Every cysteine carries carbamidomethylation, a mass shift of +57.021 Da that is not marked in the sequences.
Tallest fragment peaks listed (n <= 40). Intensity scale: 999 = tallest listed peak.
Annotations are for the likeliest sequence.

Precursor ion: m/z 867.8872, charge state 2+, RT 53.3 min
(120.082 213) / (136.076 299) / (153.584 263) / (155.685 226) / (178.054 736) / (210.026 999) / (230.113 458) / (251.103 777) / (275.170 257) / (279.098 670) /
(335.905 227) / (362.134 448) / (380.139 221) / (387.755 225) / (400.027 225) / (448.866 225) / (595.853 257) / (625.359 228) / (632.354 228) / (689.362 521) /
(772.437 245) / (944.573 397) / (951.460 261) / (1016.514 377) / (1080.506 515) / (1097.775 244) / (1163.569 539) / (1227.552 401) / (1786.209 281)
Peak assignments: y(2) (275.170), y(5) (632.354), y(6) (689.362), y(8) (951.460), y(9) (1080.506), y(10) (1227.552), b(2) (279.098), b(3) (380.139), y(7)-CH4SO (772.437), y(10)-CH4SO (1163.569), b(3)-H2O (362.134), a(2) (251.103), internal-TQ (230.113), F immonium (120.082), Y immonium (136.076)
Suggested sequence: DYTQFEDFGPM[Oxidation]LQK (prob. 99%)
Mods: oxidation on M11
Elemental formula: C78H111N17O26S
Share of listed intensity explained: 55%
Measured neutral mass: 1733.760 Da
Residues whose order the peaks leave open: D1-Y2, D7-F8, P10-L12, Q13-K14

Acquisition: The proteins had been digested by trypsin. Run on Q Exactive, fragmented with HCD.